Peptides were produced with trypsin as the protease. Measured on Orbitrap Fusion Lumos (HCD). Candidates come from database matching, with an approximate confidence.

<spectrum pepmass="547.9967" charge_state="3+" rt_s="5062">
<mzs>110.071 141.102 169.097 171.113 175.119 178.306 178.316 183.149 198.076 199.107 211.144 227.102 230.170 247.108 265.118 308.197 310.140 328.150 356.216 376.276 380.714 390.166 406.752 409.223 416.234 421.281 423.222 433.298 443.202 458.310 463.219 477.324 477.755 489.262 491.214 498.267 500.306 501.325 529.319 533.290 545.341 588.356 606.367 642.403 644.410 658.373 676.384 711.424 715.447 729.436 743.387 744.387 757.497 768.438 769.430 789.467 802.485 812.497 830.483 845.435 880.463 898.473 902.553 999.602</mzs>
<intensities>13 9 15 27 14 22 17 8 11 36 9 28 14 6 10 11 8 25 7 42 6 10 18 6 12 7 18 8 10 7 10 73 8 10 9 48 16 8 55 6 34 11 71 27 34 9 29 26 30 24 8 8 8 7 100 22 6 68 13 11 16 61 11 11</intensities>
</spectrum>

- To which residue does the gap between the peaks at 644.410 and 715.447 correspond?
  The residue matching the gap of 71.037 is alanine (A), residue mass 71.037.

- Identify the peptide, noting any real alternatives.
  [+229.1629]-EGILSTPAVSAVIR
Chance of being right: 0.99

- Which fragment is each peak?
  {"175.119": "y1", "230.170": "intact tag", "406.752": "y8++", "416.234": "b2", "458.310": "y4", "501.325": "a3", "529.319": "b3", "545.341": "y5", "642.403": "b4", "644.410": "y6", "711.424": "b5-H2O", "715.447": "y7", "729.436": "b5", "802.485": "a6", "812.497": "y8", "830.483": "b6"}

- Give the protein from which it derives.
  Phosphoglucomutase, chloroplastic (PGMP, Q9SCY0), residues 155 to 168 (other genes whose proteins hold it: 2).

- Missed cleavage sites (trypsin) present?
  Count: 0.

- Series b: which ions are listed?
  b2, b3, b4, b5 and b6.

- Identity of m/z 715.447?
  Assignment for m/z 715.447: y7, i.e. the last 7 residues (AVSAVIR), charge 1+.